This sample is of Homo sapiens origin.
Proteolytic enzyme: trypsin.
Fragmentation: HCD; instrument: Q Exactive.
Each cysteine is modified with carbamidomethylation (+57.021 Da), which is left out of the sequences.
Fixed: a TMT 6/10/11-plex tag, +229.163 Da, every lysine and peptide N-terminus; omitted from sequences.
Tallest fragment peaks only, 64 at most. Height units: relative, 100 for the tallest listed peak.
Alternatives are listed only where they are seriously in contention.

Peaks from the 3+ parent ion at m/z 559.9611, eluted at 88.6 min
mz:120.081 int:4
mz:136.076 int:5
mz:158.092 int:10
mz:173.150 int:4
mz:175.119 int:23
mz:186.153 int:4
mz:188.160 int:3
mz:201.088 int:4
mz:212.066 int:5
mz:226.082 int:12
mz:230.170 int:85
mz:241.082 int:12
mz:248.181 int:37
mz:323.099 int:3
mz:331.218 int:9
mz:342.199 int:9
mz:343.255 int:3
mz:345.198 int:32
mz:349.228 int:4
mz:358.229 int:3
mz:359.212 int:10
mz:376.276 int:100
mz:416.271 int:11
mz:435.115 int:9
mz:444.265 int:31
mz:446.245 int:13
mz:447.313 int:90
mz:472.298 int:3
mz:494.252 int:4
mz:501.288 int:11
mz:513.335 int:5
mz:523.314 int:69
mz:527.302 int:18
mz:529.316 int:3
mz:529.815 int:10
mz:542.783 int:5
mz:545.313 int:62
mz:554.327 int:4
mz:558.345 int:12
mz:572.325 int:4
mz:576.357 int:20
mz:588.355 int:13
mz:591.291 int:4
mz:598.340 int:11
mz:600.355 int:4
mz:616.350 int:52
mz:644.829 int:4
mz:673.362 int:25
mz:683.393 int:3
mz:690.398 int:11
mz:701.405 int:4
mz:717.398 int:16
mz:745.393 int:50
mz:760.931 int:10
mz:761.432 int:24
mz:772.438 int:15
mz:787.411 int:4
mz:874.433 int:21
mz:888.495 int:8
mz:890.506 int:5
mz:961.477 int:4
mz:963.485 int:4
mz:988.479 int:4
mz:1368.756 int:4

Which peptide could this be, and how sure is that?
1. DVTAEENNEAK 99%

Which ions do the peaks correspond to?
376.28: y1
447.31: y2
230.17: tag ion
545.31: b3
616.35: b4
745.39: b5
345.20: b1
444.27: b2
874.43: b6
576.36: y3
527.30: b3-H2O
717.40: a5
588.36: a4
558.35: y3-H2O
416.27: a2
690.40: y4
598.34: b4-H2O
988.48: b7
201.09: AE internal
787.41: y5-NH3

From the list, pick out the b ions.
b1, b2, b3, b4, b5, b6 and b7.

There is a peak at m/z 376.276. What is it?
For m/z 376.276, the assignment is y1: the last residue (K), charge 1+.

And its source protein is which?
Sodium channel protein type 7 subunit alpha (SCN7A, Q01118), residues 736 to 746.

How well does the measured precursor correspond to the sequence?
The calculated m/z comes out at 559.9614, for an error of -0.5 ppm.